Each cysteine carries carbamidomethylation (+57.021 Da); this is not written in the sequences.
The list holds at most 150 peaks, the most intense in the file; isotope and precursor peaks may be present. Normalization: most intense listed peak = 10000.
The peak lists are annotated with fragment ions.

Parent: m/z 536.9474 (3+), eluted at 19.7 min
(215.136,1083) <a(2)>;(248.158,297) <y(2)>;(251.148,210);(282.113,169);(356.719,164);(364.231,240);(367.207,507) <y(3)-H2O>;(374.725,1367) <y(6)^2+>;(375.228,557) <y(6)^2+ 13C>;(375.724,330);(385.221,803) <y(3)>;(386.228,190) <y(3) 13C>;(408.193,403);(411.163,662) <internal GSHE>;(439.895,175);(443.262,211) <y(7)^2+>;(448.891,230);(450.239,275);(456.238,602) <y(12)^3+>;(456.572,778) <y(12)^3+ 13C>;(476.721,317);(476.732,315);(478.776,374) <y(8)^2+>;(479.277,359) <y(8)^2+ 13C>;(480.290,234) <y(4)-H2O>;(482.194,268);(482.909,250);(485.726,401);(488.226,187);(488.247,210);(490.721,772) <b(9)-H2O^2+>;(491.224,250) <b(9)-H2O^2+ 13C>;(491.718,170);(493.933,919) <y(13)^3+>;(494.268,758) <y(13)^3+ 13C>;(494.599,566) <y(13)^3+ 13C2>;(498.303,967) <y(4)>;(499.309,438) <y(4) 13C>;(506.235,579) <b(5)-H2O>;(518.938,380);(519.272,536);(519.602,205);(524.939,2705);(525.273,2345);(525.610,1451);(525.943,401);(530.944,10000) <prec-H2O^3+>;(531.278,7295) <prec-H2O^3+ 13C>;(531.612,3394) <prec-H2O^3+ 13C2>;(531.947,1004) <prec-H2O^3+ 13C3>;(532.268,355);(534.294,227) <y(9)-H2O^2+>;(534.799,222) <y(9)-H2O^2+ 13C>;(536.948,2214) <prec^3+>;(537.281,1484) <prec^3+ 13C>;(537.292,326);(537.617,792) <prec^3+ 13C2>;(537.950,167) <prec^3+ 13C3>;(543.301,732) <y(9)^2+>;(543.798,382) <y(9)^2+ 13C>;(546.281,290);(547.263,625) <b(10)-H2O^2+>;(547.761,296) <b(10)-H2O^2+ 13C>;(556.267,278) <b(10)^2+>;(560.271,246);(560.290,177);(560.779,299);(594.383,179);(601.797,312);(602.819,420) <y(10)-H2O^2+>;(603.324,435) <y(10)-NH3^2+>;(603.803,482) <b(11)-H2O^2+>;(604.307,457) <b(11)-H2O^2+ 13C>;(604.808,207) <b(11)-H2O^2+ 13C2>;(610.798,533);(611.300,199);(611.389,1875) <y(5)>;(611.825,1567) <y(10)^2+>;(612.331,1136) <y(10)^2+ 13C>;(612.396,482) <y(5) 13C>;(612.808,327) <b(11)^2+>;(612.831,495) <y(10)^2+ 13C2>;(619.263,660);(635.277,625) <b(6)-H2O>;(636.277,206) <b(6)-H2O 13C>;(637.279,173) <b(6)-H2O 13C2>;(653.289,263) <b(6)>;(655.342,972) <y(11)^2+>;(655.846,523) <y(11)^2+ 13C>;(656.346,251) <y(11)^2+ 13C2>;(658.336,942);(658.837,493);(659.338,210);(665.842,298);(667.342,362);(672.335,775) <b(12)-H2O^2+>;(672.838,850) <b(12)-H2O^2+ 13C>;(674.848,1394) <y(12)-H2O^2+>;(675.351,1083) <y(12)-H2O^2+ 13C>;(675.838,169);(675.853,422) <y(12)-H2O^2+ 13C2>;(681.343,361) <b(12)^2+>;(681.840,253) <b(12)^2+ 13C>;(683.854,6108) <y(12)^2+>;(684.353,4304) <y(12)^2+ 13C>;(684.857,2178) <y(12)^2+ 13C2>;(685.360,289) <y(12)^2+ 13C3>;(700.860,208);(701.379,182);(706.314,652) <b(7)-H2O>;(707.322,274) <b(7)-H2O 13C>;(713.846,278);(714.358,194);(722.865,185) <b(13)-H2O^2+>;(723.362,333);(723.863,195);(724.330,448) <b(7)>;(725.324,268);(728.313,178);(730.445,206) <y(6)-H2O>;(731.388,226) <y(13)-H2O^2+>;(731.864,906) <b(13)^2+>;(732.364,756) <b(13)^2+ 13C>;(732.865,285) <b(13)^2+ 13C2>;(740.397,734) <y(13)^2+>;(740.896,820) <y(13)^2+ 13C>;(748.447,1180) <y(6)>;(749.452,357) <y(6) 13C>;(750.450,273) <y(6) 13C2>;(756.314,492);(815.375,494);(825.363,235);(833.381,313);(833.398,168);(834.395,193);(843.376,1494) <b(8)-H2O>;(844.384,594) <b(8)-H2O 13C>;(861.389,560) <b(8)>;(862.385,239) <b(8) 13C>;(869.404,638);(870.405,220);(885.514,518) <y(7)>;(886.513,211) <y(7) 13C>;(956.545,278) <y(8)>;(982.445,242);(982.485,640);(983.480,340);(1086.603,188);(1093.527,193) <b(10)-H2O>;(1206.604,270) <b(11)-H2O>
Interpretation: ELGSHEAHHLLHTK, probability 0.99
Elemental formula: C70H109N23O21; Mass error: +2.2 ppm; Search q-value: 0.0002; From protein: NAD(P)H-quinone oxidoreductase subunit I, chloroplastic (NEF87_001209, A0ABY6HR14); Position in protein: 556-569; Order not fixed by the main ion series: none

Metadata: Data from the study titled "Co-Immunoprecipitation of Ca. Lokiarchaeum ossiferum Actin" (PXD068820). Sample organism: Candidatus Lokiarchaeum ossiferum. Cleaved with trypsin. Measurements were performed with timsTOF HT as the instrument.